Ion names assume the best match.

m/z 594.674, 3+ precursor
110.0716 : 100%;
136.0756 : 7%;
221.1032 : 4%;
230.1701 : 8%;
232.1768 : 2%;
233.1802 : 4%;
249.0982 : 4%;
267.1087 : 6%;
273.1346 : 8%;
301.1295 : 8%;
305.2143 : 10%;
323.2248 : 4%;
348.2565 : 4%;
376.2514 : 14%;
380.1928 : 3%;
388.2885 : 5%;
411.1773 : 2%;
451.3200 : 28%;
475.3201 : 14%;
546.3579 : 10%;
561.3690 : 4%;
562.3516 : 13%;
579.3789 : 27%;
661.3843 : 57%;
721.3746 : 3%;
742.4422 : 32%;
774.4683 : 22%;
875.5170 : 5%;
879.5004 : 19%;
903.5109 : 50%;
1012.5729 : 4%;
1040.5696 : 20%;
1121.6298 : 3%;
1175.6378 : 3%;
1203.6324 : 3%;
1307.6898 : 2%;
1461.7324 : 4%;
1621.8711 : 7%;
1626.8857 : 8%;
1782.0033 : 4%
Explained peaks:
mz,ion
451.3200,y1
579.3789,y2
742.4422,y3
879.5004,y4
1121.6298,y6
1307.6898,y8
376.2514,b1
475.3201,b2
546.3579,b3
661.3843,b4
774.4683,b5
903.5109,b6
1040.5696,b7
1203.6324,b8
561.3690,y2-H2O
562.3516,y2-NH3
348.2565,a1
875.5170,a6
1012.5729,a7
1175.6378,a8
1782.0033,precursor
249.0982,internal EH-H2O
267.1087,internal EH
273.1346,internal HY-CO
301.1295,internal HY
380.1928,internal LEH
110.0716,imm(H)
136.0756,imm(Y)
305.2143,intact tag
Candidates:
1. [TMTpro]-AVADLEHYQK[TMTpro] (almost certain)
Theoretical neutral mass: 1780.9969 Da; Explained intensity: 90%; Bond coverage: 9 of 9; Protein's organism: Python bivittatus; Precursor neutral mass: 1781.000 Da

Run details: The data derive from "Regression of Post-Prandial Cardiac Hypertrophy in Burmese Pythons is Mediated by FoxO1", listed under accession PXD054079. Sample: Python bivittatus. Recorded for this sample: material: heart ventricle tissue; mixed: pooled feeding timepoints (TMT multiplex). Peptides were generated by digestion with trypsin. Acquired on Q Exactive HF-X. The software merged each recognised isotope cluster into one peak at charge 1.